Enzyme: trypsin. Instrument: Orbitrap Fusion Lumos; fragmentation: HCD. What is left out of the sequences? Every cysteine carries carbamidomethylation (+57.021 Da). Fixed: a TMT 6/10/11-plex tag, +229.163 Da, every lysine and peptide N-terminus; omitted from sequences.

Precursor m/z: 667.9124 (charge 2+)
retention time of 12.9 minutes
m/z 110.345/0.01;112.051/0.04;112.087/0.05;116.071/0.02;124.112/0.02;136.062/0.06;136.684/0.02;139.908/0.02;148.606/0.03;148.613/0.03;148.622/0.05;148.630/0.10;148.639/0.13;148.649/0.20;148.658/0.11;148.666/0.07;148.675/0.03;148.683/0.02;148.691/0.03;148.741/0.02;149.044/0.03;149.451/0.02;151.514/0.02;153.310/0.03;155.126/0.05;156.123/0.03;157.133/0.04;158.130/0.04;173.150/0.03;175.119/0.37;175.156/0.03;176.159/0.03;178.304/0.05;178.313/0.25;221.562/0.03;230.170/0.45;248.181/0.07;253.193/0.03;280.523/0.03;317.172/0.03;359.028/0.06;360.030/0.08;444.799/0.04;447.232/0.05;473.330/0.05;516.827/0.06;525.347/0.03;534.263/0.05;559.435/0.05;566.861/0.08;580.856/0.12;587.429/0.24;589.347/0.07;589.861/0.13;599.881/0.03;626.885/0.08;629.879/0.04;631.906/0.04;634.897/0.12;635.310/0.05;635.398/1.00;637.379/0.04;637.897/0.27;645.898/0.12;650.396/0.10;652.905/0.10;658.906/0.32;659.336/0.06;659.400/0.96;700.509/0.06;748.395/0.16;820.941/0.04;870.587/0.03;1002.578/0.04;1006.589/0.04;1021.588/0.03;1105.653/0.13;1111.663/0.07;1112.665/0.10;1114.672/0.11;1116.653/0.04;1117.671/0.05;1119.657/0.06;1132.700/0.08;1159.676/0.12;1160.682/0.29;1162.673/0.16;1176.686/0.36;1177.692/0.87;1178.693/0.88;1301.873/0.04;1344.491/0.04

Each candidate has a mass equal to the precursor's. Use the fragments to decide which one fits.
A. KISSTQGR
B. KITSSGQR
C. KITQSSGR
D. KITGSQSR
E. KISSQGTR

B, namely KITSSGQR. The b and y ion matches total 7 for A, 10 for B, 8 for C, 8 for D and 7 for E.

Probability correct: 98%
Fragment assignments:
112.09 R-NH3 immonium
175.12 y1
230.17 tag ion
444.80 b4++
447.23 y4
516.83 b6++
534.26 y5
559.44 a1
580.86 b7++
587.43 b1
635.31 y6
658.91 precursor-H2O++
659.40 precursor-NH3++
700.51 b2
748.40 y7
870.59 b4-H2O